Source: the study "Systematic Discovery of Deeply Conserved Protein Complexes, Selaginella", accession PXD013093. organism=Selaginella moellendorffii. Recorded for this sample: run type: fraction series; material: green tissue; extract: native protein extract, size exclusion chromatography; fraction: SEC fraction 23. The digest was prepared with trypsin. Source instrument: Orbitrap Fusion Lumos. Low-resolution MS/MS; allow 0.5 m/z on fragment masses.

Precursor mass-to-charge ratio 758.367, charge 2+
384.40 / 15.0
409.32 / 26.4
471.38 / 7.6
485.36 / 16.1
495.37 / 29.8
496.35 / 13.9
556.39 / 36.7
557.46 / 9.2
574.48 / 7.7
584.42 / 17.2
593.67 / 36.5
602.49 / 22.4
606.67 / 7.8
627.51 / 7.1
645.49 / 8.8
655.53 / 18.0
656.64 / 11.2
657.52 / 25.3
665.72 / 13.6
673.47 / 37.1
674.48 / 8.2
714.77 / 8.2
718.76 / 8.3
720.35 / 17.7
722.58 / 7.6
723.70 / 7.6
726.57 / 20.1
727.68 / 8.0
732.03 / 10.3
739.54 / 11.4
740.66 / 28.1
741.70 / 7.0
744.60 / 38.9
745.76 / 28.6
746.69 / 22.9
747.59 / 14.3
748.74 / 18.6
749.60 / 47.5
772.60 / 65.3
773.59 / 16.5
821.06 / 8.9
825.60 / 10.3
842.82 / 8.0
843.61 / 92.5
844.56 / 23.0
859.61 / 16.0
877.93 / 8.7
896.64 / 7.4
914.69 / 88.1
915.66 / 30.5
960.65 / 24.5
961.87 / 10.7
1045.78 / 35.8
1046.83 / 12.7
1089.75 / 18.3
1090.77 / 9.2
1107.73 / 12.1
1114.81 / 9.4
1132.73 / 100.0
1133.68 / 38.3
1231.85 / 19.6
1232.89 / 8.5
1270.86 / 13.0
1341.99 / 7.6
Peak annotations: 1132.73 = y10+ | 843.61 = y7+ | 914.69 = y8+ | 772.60 = y6+ | 749.60 = p-H2O++ | 744.60 = b9+ | 1133.68 = y10+ M+1 | 673.47 = b8+ | 556.39 = y4+ | 1045.78 = y9+ | 915.66 = y8+ M+1 | 409.32 = y3+ | 657.52 = y5+ | 960.65 = b11+ | 844.56 = y7+ M+1 | 602.49 = b7+ | 726.57 = b9-H2O+ | 1231.85 = y11+ | 1089.75 = b12-H2O+ | 655.53 = b8-H2O+ | 584.42 = b7-H2O+ | 773.59 = y6+ M+1 | 859.61 = b10+ | 384.40 = b5+ | 1270.86 = b13+ | 1046.83 = y9+ M+1 | 1107.73 = b12+ | 825.60 = y7-H2O+ | 1090.77 = b12-H2O+ M+1 | 557.46 = y4+ M+1 | 645.49 = a8+ | 1232.89 = y11+ M+1 | 674.48 = b8+ M+1 | 727.68 = b9-H2O+ M+1 | 574.48 = a7+ | 471.38 = b6+ | 1341.99 = b14+ | 896.64 = y8-H2O+
Potential peptides:
1. AAAAVSMAADTFYAR, confident, 99%
Molecular formula: C66H102N18O21S
Calculated monoisotopic mass: 1514.7188 Da
Precursor neutral mass: 1514.719 Da